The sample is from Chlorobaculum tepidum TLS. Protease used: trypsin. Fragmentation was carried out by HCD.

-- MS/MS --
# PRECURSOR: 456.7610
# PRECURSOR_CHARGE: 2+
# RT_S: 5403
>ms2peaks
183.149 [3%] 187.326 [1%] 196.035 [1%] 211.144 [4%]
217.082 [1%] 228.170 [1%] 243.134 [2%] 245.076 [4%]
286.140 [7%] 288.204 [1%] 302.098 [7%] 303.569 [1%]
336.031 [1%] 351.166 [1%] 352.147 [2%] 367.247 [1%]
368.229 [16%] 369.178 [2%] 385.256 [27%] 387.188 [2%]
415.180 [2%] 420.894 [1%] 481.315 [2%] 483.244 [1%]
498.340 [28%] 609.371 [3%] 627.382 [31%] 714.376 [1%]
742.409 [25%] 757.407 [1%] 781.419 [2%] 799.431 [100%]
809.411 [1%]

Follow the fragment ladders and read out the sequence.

Neutral precursor mass: 911.507 Da, from m/z 456.7610 at charge 2+.

y ladder as read from the C-terminus, with water plus a proton (19.018) as the base:
y2 288.204: +269.186 = a gap that could be L/I + R
y3 385.256: +97.052 = P
y4 498.340: +113.084 = L/I
y5 627.382: +129.042 = E
y6 742.409: +115.027 = D
y7 799.431: +57.022 = G
What is left from the last y ion to MH+: 113.08 = L/I

b-ion ladder, read starting at the N-terminus, from a single proton (1.007):
b? 286.140: +285.133 = a gap that could be E + R, or V + W
b? 415.180: +129.040 = E

That gives LGDELP[269.186 Da]; these steps do not settle the rest. Mass does not tell L from I, so L stands for either.

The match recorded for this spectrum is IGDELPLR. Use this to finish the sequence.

- LR: calculated 269.185, observed 269.186
The whole peptide comes to 911.508 Da, against 911.507 measured.

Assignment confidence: 0.99
Fragment matches:
| m/z | ion |
|---|---|
| 799.43 | y7+ |
| 627.38 | y5+ |
| 498.34 | y4+ |
| 385.26 | y3+ |
| 742.41 | y6+ |
| 368.23 | y3-NH3+ |
| 302.10 | internal-GDE |
| 286.14 | b3+ |
| 245.08 | internal-DE |
| 211.14 | internal-LP |
| 183.15 | internal-LP-CO |
| 609.37 | y5-H2O+ |
| 481.32 | y4-NH3+ |
| 781.42 | y7-H2O+ |
| 415.18 | b4+ |
| 243.13 | internal-EL |
| 387.19 | a4+ |
| 217.08 | internal-DE-CO |
| 288.20 | y2+ |
| 367.25 | y3-H2O+ |